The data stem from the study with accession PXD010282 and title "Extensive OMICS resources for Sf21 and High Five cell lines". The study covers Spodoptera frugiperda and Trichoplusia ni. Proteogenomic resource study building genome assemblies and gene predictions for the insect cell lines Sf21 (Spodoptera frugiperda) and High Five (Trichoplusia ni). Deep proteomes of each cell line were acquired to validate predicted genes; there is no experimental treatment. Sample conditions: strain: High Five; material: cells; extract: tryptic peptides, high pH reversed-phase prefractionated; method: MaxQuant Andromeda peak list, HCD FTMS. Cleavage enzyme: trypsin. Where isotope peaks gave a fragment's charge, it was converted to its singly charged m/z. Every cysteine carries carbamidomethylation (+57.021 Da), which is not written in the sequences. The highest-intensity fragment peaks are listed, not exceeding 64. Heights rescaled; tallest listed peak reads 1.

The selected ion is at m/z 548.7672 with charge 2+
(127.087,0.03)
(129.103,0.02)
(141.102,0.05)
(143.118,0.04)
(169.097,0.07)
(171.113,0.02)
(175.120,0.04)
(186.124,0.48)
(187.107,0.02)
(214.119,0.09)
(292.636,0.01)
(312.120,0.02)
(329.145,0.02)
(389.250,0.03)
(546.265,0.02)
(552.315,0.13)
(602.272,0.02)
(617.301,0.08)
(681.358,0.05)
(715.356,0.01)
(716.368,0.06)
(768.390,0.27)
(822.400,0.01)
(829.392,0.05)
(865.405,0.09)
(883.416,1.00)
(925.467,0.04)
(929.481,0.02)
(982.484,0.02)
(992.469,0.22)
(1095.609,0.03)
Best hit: NVDSEYTIR
Conf.: 0.99
Alternatives: nothing close
PTMs: none; Molecular formula: C46H73N13O18; Monoisotopic mass: 1095.5197 Da; Matched intensity: 74%; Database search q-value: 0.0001; Source protein: Uncharacterized protein LOC113503664 (LOC113503664, A0A7E5WL72)
Peak annotations:
y1 175.120
y3 389.250
y4 552.315
y5 681.358
y6 768.390
y7 883.416
y8 982.484
b2 214.119
b3 329.145
y7-H2O 865.405
b3-NH3 312.120
a2 186.124